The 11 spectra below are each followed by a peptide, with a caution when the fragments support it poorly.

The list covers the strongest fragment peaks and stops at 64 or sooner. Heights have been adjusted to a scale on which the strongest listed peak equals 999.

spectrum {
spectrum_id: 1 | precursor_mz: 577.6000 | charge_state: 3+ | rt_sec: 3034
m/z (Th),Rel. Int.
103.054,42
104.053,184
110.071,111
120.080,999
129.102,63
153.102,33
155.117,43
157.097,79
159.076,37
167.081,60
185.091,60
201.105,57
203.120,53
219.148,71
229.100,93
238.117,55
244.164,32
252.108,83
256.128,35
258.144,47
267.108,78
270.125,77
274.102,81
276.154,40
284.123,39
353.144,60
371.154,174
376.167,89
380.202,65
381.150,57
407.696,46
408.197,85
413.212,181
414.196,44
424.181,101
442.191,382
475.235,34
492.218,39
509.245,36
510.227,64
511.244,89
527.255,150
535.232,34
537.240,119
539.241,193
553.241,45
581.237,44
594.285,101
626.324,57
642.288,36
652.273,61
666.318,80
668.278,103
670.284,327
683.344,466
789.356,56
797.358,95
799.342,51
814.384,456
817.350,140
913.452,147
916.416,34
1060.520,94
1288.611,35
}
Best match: PSADAPMFVMGVNHEK via the M+1 peak
Estimated confidence: strong
Could also be: none found
Marked peaks:
- 104.05: imm. M
- 110.07: imm. H
- 120.08: imm. F
- 129.10: y(1)-H2O
- 157.10: a(2)
- 159.08: int SA
- 167.08: b(2)-H2O
- 185.09: b(2)
- 201.11: int PM-CO
- 229.10: int PM
- 238.12: b(3)-H2O
- 252.11: int NH
- 256.13: b(3)
- 258.14: y(2)-H2O
- 267.11: int HE
- 274.10: int SAD
- 276.15: y(2)
- 284.12: int DAP
- 353.14: b(4)-H2O
- 371.15: b(4)
- 376.17: int PMF
- 381.15: int NHE
- 407.70: y(7)++
- 408.20: int GVNH
- 413.21: y(3)
- 414.20: a(5)
- 424.18: b(5)-H2O
- 442.19: b(5)
- 475.24: int PMFV
- 509.25: y(4)-H2O
- 510.23: y(4)-NH3
- 527.26: y(4)
- 539.24: b(6)
- 626.32: y(5)
- 642.29: a(7)
- 652.27: b(7)-H2O
- 666.32: y(6)-NH3
- 670.28: b(7)
- 683.34: y(6)
- 789.36: a(8)
- 797.36: y(7)-NH3
- 799.34: b(8)-H2O
- 814.38: y(7)
- 817.35: b(8)
- 913.45: y(8)
- 916.42: b(9)
- 1060.52: y(9)
- 1288.61: y(11)

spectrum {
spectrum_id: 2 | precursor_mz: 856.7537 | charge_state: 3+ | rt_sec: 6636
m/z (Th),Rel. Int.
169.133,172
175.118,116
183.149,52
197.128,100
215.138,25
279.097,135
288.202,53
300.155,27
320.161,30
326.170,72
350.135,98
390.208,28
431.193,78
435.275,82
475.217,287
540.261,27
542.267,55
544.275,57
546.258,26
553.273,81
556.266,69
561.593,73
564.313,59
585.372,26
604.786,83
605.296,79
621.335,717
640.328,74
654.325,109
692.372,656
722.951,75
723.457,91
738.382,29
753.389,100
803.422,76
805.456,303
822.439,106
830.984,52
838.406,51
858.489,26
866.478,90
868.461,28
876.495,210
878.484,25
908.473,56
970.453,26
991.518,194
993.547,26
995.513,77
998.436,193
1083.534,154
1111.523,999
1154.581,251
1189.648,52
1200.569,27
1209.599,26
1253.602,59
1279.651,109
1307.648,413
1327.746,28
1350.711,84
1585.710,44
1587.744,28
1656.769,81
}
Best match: [Acetyl]-QGVYLGMPGC[Carbamidomethyl]LPVYDALAGEFIR
Estimated confidence: strong
Could also be: none found
Mass error: -6.2 ppm
Marked peaks:
- 175.12: y(1)
- 288.20: y(2)
- 300.16: int DAL
- 320.16: int GVY
- 350.14: int YDA
- 435.28: y(3)
- 475.22: int PVYD
- 546.26: int PVYDA
- 564.31: y(4)
- 621.34: y(5)
- 692.37: y(6)
- 805.46: y(7)
- 858.49: y(8)-H2O
- 876.50: y(8)
- 991.52: y(9)
- 1154.58: y(10)
- 1200.57: b(11)-H2O
- 1350.71: y(12)

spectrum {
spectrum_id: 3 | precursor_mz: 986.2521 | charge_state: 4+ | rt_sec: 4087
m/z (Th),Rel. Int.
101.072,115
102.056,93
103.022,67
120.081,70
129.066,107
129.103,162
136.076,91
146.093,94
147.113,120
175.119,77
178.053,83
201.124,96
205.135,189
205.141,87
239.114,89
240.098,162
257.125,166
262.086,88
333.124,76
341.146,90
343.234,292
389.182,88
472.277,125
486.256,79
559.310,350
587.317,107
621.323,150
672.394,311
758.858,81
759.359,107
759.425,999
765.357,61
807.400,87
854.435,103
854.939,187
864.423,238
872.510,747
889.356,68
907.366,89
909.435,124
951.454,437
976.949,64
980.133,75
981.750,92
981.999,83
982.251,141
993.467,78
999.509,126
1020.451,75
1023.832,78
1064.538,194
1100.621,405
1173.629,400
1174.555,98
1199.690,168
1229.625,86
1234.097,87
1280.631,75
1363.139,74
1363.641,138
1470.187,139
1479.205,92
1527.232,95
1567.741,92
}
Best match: [Carbamyl]-LC[Carbamidomethyl]RKLEDLQQFQKREPENEEEVDILSLSEPVK
Estimated confidence: strong
Could also be: none found
Mass error: -1.2 ppm
Marked peaks:
- 101.07: imm. Q
- 102.06: imm. E
- 120.08: imm. F
- 129.10: a(1)
- 147.11: y(1)
- 201.12: int LS
- 257.13: int QQ
- 341.15: int PEN
- 343.23: y(3)
- 472.28: y(4)
- 486.26: int KLED
- 559.31: y(5)
- 672.39: y(6)
- 759.43: y(7)
- 872.51: y(8)
- 981.75: precursor-H2O++++
- 982.00: precursor-NH3++++
- 982.25: precursor-NH3++++ iso1
- 1100.62: y(10)
- 1199.69: y(11)
- 1363.64: b(21)-NH3++
- 1479.21: b(23)++
- 1527.23: b(24)-NH3++

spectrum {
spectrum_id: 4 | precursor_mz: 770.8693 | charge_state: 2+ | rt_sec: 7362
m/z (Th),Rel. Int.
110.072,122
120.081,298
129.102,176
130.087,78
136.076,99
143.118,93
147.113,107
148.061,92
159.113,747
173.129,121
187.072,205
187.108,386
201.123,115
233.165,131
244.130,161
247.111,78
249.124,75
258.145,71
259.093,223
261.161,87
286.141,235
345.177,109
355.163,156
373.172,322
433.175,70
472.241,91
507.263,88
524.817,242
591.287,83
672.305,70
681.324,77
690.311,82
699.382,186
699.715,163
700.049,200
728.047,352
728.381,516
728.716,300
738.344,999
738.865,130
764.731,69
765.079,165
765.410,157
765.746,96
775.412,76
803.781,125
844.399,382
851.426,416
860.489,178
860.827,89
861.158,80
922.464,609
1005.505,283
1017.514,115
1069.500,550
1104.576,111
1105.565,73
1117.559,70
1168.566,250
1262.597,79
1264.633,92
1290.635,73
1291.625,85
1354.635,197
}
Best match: SVGEVM[Oxidation]AIGRTFEE
Estimated confidence: very strong
Could also be: none found
Mass error: +0.1 ppm
Marked peaks:
- 120.08: imm. F
- 148.06: y(1)
- 159.11: a(2)
- 187.07: int GE
- 187.11: b(2)
- 244.13: b(3)
- 247.11: int VM[Oxidation]
- 249.12: int TF
- 259.09: y(2)-H2O
- 286.14: int VGE
- 345.18: a(4)
- 355.16: b(4)-H2O
- 373.17: b(4)
- 433.18: int GEVM[Oxidation]
- 472.24: b(5)
- 672.31: b(7)-H2O
- 681.32: y(5)
- 690.31: b(7)
- 738.34: y(6)
- 851.43: y(7)
- 922.46: y(8)
- 1005.51: y(9)-CH4SO
- 1069.50: y(9)
- 1104.58: y(10)-CH4SO
- 1117.56: b(11)
- 1168.57: y(10)
- 1264.63: b(12)
- 1290.64: y(12)-CH4SO
- 1354.64: y(12)

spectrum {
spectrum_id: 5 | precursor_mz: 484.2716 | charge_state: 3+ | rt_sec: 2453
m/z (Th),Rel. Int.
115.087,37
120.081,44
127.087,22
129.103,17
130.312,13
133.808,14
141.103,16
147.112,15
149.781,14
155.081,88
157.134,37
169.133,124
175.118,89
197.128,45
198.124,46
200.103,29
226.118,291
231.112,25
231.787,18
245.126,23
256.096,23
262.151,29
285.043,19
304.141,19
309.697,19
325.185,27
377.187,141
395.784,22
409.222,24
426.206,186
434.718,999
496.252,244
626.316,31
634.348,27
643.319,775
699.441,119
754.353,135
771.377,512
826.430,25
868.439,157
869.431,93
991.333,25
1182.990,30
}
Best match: VVGVKVPQFSFSR via the M+1 peak
Estimated confidence: strong
Could also be: VVGVKVPQ[Deamidated]FSFSR [very weak]
Marked peaks, assuming the first:
- 120.08: imm. F
- 169.13: int VP-CO
- 175.12: y(1)
- 197.13: int VP
- 198.12: int PQ-CO
- 226.12: int PQ
- 245.13: y(2)-NH3
- 262.15: y(2)
- 325.19: int VPQ
- 377.19: y(6)-H2O++
- 409.22: y(3)
- 426.21: y(7)-NH3++
- 434.72: y(7)++
- 496.25: y(4)
- 643.32: y(5)
- 754.35: y(6)-NH3
- 771.38: y(6)
- 868.44: y(7)

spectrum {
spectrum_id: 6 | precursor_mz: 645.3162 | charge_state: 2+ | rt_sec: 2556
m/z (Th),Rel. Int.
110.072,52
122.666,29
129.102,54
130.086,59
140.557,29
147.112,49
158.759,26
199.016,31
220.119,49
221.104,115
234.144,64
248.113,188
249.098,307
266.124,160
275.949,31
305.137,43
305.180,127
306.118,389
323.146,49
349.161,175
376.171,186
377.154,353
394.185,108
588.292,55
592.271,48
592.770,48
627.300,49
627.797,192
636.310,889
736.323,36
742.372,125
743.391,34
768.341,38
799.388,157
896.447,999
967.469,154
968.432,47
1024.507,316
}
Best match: QHGAPGPGPADASK
Estimated confidence: very strong
Could also be: none found
Mass error: +1.4 ppm
Marked peaks:
- 110.07: imm. H
- 129.10: y(1)-H2O
- 130.09: y(1)-NH3
- 147.11: y(1)
- 234.14: y(2)
- 248.11: b(2)-H2O
- 249.10: b(2)-NH3
- 266.12: b(2)
- 305.14: b(3)-H2O
- 305.18: y(3)
- 306.12: b(3)-NH3
- 323.15: b(3)
- 376.17: b(4)-H2O
- 377.15: b(4)-NH3
- 394.19: b(4)
- 588.29: y(6)
- 627.30: b(7)-H2O
- 636.31: precursor-H2O++
- 742.37: y(8)
- 799.39: b(9)
- 896.45: y(10)
- 967.47: y(11)
- 968.43: b(11)-NH3
- 1024.51: y(12)

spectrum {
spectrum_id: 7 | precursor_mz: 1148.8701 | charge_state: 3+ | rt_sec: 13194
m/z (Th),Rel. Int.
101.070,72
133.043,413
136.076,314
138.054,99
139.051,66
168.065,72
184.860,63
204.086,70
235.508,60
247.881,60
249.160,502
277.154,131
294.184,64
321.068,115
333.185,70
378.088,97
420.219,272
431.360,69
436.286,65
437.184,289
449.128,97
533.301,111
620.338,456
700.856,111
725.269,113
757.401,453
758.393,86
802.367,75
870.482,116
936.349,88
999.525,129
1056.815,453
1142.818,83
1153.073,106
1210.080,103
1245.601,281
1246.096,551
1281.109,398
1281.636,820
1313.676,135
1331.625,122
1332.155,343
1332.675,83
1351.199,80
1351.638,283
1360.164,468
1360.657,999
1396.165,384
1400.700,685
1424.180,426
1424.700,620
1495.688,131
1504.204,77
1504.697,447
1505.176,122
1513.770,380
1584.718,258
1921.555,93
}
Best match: IYC[Carbamidomethyl]C[Carbamidomethyl]GAGTAADTDMTTQLISSNLELHSLSTGR via the M+1 peak
Estimated confidence: weak
Could also be: IYC[Carbamidomethyl]C[Carbamidomethyl]GAGTAADTDMTTQ[Deamidated]LISSNLELHSLSTGR [very weak]
Marked peaks, assuming the first:
- 101.07: imm. Q
- 133.04: imm. C(cam)
- 136.08: imm. Y
- 249.16: a(2)
- 277.15: b(2)
- 321.07: int C[Carbamidomethyl]C[Carbamidomethyl]
- 333.19: y(3)
- 378.09: int C[Carbamidomethyl]C[Carbamidomethyl]G
- 420.22: y(4)
- 437.18: b(3)
- 449.13: int C[Carbamidomethyl]C[Carbamidomethyl]GA
- 533.30: y(5)
- 620.34: y(6)
- 700.86: y(13)++
- 725.27: b(6)
- 757.40: y(7)
- 870.48: y(8)
- 999.53: y(9)
- 1210.08: y(22)++
- 1245.60: y(23)++
- 1246.10: y(23)++ iso1
- 1281.11: y(24)++
- 1313.68: y(12)
- 1351.64: y(26)-NH3++
- 1360.16: y(26)++
- 1360.66: y(26)++ iso1
- 1400.70: y(13)
- 1424.18: y(28)++
- 1495.69: y(29)-NH3++
- 1504.20: y(29)++
- 1504.70: y(29)++ iso1
- 1513.77: y(14)

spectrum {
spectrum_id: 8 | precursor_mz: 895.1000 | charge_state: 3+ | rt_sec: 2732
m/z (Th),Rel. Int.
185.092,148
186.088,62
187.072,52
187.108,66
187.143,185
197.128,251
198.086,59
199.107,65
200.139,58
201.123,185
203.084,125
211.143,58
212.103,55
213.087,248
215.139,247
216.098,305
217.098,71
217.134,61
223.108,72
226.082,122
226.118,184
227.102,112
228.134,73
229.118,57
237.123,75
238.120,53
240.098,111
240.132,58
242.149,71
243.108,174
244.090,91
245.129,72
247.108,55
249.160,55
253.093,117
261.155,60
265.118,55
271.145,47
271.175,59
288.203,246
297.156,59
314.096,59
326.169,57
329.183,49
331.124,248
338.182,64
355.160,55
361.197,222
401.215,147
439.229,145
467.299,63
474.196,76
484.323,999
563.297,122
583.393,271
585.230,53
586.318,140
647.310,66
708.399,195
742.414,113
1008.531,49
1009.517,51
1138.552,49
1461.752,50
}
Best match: KSDQIGLPDFNAGAMEN[Deamidated]WGLVTYR
Estimated confidence: moderate
Could also be: KSDQIGLPDFNAGAMENWGLVTYR via the M+1 peak [very weak]; KSDQIGLPDFN[Deamidated]AGAMENWGLVTYR [very weak]
Marked peaks, assuming the first:
- 199.11: b(2)-NH3
- 338.18: y(2)
- 439.23: y(3)
- 708.40: y(6)
- 742.41: b(7)
- 1009.52: y(8)
- 1138.55: y(9)

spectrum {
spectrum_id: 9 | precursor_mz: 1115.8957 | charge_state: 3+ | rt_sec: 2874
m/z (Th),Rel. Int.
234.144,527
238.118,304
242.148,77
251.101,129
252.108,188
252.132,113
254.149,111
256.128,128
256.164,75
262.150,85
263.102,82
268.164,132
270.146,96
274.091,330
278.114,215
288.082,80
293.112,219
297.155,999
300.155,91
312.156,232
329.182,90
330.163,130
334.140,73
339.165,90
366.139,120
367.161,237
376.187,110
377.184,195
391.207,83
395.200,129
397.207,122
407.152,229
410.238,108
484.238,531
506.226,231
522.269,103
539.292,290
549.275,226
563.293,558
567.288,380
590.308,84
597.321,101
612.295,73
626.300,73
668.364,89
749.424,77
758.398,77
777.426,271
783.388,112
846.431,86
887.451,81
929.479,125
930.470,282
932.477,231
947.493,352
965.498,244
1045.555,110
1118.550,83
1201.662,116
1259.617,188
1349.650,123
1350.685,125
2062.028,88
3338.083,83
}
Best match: ALASSHPLSTPASEINTPAQISELFDAISYSK
Estimated confidence: strong
Could also be: none found
Mass error: -3.7 ppm
Marked peaks:
- 234.14: y(2)
- 238.12: int PAS-H2O
- 256.13: int PAS
- 256.16: b(3)
- 297.16: int PAQ
- 300.16: int DAI
- 312.16: int SEI-H2O
- 329.18: int INT
- 330.16: int SEI
- 334.14: int FDA
- 376.19: int LFD
- 397.21: y(3)
- 410.24: int PAQI
- 484.24: y(4)
- 522.27: y(9)++
- 539.29: a(6)
- 549.28: b(6)-H2O
- 567.29: b(6)
- 597.32: y(5)
- 612.30: int PASEIN
- 668.36: y(6)
- 749.42: a(8)
- 777.43: b(8)
- 783.39: y(7)
- 846.43: b(9)-H2O
- 930.47: y(8)
- 947.49: b(10)-H2O
- 965.50: b(10)
- 1259.62: y(11)
- 1349.65: b(14)

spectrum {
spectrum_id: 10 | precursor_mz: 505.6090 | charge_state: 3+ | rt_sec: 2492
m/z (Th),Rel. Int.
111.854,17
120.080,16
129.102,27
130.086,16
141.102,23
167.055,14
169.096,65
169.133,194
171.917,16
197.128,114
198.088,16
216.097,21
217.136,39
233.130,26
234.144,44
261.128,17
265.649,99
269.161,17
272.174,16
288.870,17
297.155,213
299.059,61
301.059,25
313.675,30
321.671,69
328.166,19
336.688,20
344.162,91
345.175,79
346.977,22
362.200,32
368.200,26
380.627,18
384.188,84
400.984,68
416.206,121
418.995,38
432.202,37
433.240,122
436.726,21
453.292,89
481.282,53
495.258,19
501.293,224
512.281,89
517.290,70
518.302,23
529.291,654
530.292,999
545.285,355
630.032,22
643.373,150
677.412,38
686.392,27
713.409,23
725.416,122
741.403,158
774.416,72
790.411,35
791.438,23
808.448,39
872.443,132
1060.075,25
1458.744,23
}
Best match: RM[Oxidation]GAIPVMIPAQSK
Estimated confidence: moderate
Could also be: RMGAIPVM[Oxidation]IPAQSK [very weak]
Marked peaks, assuming the first:
- 129.10: y(1)-H2O
- 130.09: y(1)-NH3
- 141.10: int PA-CO
- 169.10: int PA
- 169.13: int PV-CO
- 197.13: int PV
- 198.09: int QS-H2O
- 216.10: int QS
- 234.14: y(2)
- 265.65: y(5)++
- 297.16: int PAQ
- 313.68: y(6)-NH3++
- 321.67: b(6)++
- 328.17: int PVM
- 345.18: y(3)-NH3
- 362.20: y(3)
- 368.20: b(4)-CH4SO
- 384.19: int PAQS
- 432.20: b(4)
- 433.24: y(4)
- 436.73: b(8)++
- 512.28: y(5)-H2O
- 517.29: a(5)
- 530.29: y(5)
- 545.29: b(5)
- 643.37: y(6)
- 677.41: b(7)-CH4SO
- 713.41: a(7)
- 741.40: b(7)
- 774.42: y(7)
- 808.45: b(8)-CH4SO
- 872.44: b(8)

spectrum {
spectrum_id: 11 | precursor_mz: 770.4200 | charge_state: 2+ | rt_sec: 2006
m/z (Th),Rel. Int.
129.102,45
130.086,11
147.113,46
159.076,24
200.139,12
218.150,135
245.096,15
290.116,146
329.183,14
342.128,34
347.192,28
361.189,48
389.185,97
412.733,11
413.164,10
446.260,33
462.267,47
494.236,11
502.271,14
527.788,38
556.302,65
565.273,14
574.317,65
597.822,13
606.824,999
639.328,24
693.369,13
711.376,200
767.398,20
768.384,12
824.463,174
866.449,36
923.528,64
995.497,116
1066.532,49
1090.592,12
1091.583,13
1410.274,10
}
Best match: [Carbamyl]-KRTGMVIHQVEAK
Estimated confidence: strong
Could also be: none found
Mass error: -6.3 ppm
Marked peaks:
- 129.10: y(1)-H2O
- 130.09: y(1)-NH3
- 147.11: y(1)
- 159.08: int TG
- 200.14: y(2)-H2O
- 218.15: y(2)
- 290.12: int TGM
- 329.18: y(3)-H2O
- 347.19: y(3)
- 389.19: int TGMV
- 412.73: y(7)++
- 446.26: y(4)
- 462.27: y(8)++
- 494.24: int HQVE
- 527.79: y(9)++
- 556.30: y(10)++
- 574.32: y(5)
- 597.82: y(11)-H2O++
- 606.82: y(11)++
- 693.37: y(6)-H2O
- 711.38: y(6)
- 824.46: y(7)
- 923.53: y(8)

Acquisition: Derived from Homo sapiens. Fragmentation mode: HCD.